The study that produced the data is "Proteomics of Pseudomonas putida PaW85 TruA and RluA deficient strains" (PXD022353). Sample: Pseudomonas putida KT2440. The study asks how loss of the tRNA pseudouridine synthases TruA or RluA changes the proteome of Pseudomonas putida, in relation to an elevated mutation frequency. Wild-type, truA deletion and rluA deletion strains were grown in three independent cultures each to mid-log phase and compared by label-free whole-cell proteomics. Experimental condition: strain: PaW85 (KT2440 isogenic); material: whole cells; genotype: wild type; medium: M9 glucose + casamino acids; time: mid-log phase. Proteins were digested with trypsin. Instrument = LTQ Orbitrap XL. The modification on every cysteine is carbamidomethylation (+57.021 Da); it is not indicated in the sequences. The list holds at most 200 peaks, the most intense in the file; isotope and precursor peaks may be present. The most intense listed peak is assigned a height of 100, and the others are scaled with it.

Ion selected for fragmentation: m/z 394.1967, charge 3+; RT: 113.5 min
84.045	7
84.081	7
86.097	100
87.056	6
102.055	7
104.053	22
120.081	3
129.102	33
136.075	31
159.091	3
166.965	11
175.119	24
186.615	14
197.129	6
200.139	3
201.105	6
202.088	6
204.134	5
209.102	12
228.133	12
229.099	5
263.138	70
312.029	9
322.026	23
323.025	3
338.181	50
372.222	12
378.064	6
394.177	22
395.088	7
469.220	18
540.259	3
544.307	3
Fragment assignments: immonium L/I at 86.097 | immonium N at 87.056 | immonium M at 104.053 | immonium Y at 136.075 | y1 at 175.119 | a2 at 200.139 | b2 at 228.133 | y2 at 338.181 | y3 at 469.220 | y4 at 540.259
Sequence: INIDANAMYR - 0.99
Mods: none
Elemental formula: C50H81N15O16S
Error: -2.0 ppm
Intensity explained: 49%
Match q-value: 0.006
From protein: Succinate--CoA ligase [ADP-forming] subunit beta (sucC, Q88FB2)
Observed mass: 1179.568 Da